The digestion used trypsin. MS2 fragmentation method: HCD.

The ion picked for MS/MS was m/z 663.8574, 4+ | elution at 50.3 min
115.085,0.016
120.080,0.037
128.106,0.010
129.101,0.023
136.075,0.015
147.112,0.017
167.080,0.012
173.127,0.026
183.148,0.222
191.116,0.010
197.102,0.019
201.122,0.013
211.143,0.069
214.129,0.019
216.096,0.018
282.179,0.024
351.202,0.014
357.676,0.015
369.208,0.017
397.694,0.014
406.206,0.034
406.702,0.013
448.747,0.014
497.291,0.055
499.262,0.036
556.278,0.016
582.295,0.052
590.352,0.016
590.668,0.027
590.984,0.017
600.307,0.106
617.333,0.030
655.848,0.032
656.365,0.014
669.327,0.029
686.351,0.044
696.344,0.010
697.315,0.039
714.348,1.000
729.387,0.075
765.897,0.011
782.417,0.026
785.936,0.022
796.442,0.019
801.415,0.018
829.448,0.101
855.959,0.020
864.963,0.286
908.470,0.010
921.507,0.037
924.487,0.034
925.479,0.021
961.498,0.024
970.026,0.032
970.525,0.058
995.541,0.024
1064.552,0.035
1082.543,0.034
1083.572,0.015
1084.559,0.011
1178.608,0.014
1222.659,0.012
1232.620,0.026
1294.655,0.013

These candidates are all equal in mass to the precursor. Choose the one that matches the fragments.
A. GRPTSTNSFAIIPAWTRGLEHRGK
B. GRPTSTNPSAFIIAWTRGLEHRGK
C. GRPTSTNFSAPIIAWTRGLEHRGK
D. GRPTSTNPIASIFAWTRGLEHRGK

GRPTSTNPIASIFAWTRGLEHRGK, candidate D.

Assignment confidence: 0.99
Interpreted peaks:
- immonium F, 120.080
- y1-H2O, 129.101
- y1, 147.112
- internal-SI-CO, 173.127
- internal-PI-CO, 183.148
- b2-NH3, 197.102
- internal-SI, 201.122
- internal-PI, 211.143
- b2, 214.129
- internal-TN, 216.096
- internal-PIA, 282.179
- b7(2+), 357.676
- b8-NH3(2+), 397.694
- b8(2+), 406.206
- y4, 497.291
- b5, 499.262
- b6-H2O, 582.295
- b6, 600.307
- y11(2+), 655.848
- a7, 686.351
- b7-H2O, 696.344
- b7-NH3, 697.315
- b7, 714.348
- y12(2+), 729.387
- y13(2+), 785.936
- y7, 796.442
- y14(2+), 829.448
- y15-H2O(2+), 855.959
- y15(2+), 864.963
- y16(2+), 921.507
- b9, 924.487
- y17(2+), 970.026
- y17(2+)+i, 970.525
- b11-H2O, 1064.552
- b11, 1082.543
- b12-NH3, 1178.608